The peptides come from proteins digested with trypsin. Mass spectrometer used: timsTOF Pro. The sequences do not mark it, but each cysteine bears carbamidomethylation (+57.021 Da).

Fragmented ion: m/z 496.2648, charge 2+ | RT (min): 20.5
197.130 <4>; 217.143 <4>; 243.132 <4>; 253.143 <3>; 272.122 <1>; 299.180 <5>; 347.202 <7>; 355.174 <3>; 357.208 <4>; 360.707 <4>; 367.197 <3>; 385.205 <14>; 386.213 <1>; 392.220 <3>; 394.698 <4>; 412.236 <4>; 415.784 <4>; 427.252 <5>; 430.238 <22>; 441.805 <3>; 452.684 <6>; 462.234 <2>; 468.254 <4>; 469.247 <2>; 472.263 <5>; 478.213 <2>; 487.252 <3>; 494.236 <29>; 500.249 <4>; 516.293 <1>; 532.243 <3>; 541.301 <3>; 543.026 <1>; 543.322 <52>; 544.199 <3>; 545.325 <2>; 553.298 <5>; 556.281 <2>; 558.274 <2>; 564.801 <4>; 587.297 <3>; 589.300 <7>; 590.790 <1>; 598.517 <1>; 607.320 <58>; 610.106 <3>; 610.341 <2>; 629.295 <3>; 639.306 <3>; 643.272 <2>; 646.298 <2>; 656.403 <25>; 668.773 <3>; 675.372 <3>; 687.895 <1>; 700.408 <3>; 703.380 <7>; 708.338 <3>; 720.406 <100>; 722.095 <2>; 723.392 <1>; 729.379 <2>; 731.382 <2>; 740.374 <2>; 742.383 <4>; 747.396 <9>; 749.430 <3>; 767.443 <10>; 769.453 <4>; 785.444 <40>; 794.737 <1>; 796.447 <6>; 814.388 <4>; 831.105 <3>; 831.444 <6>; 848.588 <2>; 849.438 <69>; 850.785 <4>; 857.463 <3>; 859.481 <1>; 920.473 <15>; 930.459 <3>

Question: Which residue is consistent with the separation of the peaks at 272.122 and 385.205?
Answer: A gap of 113.083 fits leucine or isoleucine (L/I), residue mass 113.084.

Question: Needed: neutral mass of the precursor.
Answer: 990.515 Da = 2 × (m/z − 1.00728).

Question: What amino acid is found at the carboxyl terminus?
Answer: That is arginine (R).

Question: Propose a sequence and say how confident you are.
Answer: AAEIIM(ox)TAR
Certainty: very high, 99%
Other candidates: none

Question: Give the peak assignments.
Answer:
720.406  y6
849.438  y7
607.320  y5
543.322  y5-CH4SO
785.444  y7-CH4SO
494.236  y4
656.403  y6-CH4SO
430.238  y4-CH4SO
920.473  y8
385.205  b4
703.380  y6-NH3
347.202  y3
831.444  y7-H2O
427.252  internal AEII
357.208  a4
243.132  internal EI
360.707  y6++
487.252  p-H2O++
367.197  b4-H2O
272.122  b3

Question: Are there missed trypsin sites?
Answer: No, none.

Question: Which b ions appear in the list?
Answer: b3 and b4.

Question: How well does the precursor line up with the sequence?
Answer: Referenced to the computed m/z of 496.2657, the error is -1.8 ppm.